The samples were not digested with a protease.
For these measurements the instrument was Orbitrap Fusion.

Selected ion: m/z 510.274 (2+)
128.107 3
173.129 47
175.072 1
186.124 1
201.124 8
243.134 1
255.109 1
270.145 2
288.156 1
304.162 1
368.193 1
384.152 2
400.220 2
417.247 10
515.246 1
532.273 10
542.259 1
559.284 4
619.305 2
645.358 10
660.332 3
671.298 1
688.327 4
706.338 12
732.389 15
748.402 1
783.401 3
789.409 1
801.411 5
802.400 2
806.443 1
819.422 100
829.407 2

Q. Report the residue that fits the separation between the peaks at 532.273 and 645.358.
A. The spacing of 113.085 matches leucine or isoleucine (L/I), whose residue mass is 113.084.

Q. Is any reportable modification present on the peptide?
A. No, there is none to report.

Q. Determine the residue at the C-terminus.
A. Leucine or isoleucine, symbol L/I.

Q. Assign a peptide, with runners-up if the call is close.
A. SISSIDREL (99%)

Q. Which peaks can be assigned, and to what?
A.
y3: 417.247
y4: 532.273
y5: 645.358
y6: 732.389
y7: 819.422
b2: 201.124
b3: 288.156
y2-H2O: 243.134
y3-NH3: 400.220
y4-NH3: 515.246
y7-H2O: 801.411
y7-NH3: 802.400
b3-H2O: 270.145
a2: 173.129
internal SS: 175.072

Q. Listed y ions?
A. y3, y4, y5, y6 and y7.

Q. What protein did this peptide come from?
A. Protein scribble homolog (SCRIB, Q14160), residues 1223 to 1231.